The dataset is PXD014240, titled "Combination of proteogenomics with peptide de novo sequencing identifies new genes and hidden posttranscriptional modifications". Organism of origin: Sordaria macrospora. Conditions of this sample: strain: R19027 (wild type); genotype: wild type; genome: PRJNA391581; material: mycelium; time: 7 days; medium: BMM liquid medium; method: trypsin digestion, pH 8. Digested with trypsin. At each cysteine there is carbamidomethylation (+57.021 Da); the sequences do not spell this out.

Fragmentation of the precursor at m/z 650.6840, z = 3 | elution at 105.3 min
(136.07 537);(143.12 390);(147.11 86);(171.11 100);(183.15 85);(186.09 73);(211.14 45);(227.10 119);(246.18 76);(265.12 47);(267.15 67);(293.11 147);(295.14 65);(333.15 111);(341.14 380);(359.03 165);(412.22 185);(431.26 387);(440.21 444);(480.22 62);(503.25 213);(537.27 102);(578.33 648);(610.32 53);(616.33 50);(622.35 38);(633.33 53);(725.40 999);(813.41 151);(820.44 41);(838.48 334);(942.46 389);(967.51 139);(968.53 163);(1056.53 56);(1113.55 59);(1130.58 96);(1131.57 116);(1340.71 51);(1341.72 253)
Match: GIPENVPLYEIFFGQVK
Match confidence: secure
PTMs: none; Formula: C94H140N20O25; Calculated monoisotopic mass: 1949.0299 Da; Backbone bonds with an ion: 10 of 16; Species: Sordaria macrospora; Neutral mass: 1949.030 Da
Peak identities: [(143.12, "a2"), (147.11, "y1"), (171.11, "b2"), (183.15, "internal IP-CO"), (186.09, "internal GQ"), (211.14, "internal IP"), (227.10, "internal PE"), (246.18, "y2"), (265.12, "internal YE-CO"), (267.15, "internal FF-CO"), (293.11, "internal YE"), (295.14, "internal FF"), (333.15, "internal FGQ"), (341.14, "internal PEN"), (431.26, "y4"), (440.21, "internal PENV"), (480.22, "internal FFGQ"), (503.25, "internal PLYE"), (537.27, "internal EIFF"), (578.33, "y5"), (610.32, "b6"), (616.33, "internal PLYEI"), (725.40, "y6"), (838.48, "y7"), (967.51, "y8"), (1113.55, "y9-NH3"), (1130.58, "y9"), (1340.71, "y11")]